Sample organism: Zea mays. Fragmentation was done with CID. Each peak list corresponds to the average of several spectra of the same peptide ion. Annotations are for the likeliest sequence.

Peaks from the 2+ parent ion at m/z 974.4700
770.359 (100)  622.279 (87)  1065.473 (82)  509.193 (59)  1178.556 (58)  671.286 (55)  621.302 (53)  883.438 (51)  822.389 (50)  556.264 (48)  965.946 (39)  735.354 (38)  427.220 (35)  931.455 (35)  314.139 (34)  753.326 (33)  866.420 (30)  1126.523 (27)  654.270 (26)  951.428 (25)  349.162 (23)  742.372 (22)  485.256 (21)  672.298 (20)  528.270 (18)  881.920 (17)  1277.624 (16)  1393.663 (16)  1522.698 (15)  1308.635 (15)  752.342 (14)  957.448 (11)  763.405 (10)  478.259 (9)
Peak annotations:
349.16,y3 +DSK
509.19,y4 +C(+57.02)
622.28,y5 +L
735.35,y6 +I
822.39,y7 +S
951.43,y8 +E
1065.47,y9 +N
1178.56,y10 +I
1277.62,y11 +V
881.92,y15++
314.14,b3 +ANQ
427.22,b4 +L
556.26,b5 +E
671.29,b6 +D
770.36,b7 +V
883.44,b8 +I
1126.52,b10 +NE
654.27,b6-NH3
752.34,b7-H2O
753.33,b7-NH3
866.42,b8-NH3
1308.64,b12-H2O
528.27,a5
742.37,a7
965.95,parent-NH3++
672.30,b6 M+1
Peptide call: ANQLEDVINESILC(+57.02)DSK (confidence 0.99)
PTMs: carbamidomethylation on C14
Calculated mass: 1946.9255 Da